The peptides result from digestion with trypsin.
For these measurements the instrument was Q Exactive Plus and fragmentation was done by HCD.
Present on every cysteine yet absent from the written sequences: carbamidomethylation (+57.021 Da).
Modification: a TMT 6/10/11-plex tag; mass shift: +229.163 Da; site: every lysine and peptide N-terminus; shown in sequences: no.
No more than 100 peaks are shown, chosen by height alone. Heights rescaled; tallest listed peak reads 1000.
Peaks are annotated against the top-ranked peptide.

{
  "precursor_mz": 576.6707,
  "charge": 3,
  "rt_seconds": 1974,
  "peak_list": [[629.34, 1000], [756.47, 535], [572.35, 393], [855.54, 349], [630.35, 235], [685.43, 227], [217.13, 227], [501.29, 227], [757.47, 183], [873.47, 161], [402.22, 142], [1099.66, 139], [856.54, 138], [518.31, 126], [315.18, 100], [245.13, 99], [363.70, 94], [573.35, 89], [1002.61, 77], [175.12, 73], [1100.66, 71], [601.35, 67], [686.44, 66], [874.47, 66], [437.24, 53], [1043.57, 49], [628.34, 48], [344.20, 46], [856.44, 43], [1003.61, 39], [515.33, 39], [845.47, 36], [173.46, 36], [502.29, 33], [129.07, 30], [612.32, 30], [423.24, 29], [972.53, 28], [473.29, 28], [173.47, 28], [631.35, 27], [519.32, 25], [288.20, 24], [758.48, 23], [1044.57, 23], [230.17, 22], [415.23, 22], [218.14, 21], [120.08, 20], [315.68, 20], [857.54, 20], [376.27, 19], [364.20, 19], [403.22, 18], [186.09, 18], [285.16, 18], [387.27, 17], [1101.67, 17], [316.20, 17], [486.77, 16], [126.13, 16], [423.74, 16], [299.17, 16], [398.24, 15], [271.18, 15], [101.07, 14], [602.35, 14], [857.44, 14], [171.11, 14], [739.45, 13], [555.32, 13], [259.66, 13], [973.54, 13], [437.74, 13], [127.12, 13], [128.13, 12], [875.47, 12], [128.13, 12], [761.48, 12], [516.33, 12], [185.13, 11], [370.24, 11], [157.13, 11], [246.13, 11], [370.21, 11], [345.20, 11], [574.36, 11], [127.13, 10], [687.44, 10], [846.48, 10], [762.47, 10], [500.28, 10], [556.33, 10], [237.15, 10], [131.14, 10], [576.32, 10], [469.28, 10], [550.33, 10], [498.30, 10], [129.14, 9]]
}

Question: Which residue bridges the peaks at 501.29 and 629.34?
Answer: Observed difference: 128.05. Matching residue: glutamine (Q). Residue mass: 128.06.

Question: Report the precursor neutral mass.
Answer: Using (m/z − 1.00728) × 3, the mass is 1726.990 Da.

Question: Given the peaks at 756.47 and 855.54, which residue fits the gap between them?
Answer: The peaks are 99.07 apart, matching valine (V) with residue mass 99.07.

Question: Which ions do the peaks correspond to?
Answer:
y1 +R: 175.12
y2 +L: 288.20
y3 +V: 387.27
y4 +Q: 515.33
y5 +G: 572.35
y6 +L: 685.43
y7 +A: 756.47
y8 +V: 855.54
y9 +F: 1002.61
y10 +P: 1099.66
y10++: 550.33
b2 +GD: 402.22
b3 +V: 501.29
b4 +Q: 629.34
b6 +PF: 873.47
b7 +V: 972.53
b8 +A: 1043.57
y2-NH3: 271.18
y3-NH3: 370.24
y4-NH3: 498.30
y5-NH3: 555.32
y7-NH3: 739.45
b4-NH3: 612.32
b6-NH3: 856.44
a3: 473.29
a4: 601.35
a6: 845.47
AL-CO internal: 157.13
VA internal: 171.11
AL internal: 185.13
GQ internal: 186.09
PF-CO internal: 217.13
PF internal: 245.13
GQV internal: 285.16
LGQ internal: 299.17
PFV internal: 344.20
ALGQ internal: 370.21
LGQV internal: 398.24
PFVA internal: 415.23
imm Q: 101.07
imm F: 120.08
intact tag: 230.17
reporter: 126.13
reporter: 127.12
reporter: 127.13
reporter: 128.13
reporter: 128.13
reporter: 129.14
reporter: 131.14
PF-CO internal isotope: 218.14
PF internal isotope: 246.13
PFV internal isotope: 345.20
b2 isotope: 403.22
b3 isotope: 502.29
y4 isotope: 516.33
y5-NH3 isotope: 556.33
y5 isotope: 573.35
y5 2nd isotope: 574.36
a4 isotope: 602.35
b4 isotope: 630.35
b4 2nd isotope: 631.35
y6 isotope: 686.44
y6 2nd isotope: 687.44
y7 isotope: 757.47
y7 2nd isotope: 758.48
a6 isotope: 846.48
y8 isotope: 856.54
b6-NH3 isotope: 857.44
y8 2nd isotope: 857.54
b6 isotope: 874.47
b6 2nd isotope: 875.47
b7 isotope: 973.54
y9 isotope: 1003.61
b8 isotope: 1044.57
y10 isotope: 1100.66
y10 2nd isotope: 1101.67

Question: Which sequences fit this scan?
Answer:
1) GDVQPFVALGQVLR	99%

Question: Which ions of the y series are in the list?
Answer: y1, y2, y3, y4, y5, y6, y7, y8, y9 and y10.

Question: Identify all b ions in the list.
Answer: b2, b3, b4, b6, b7 and b8.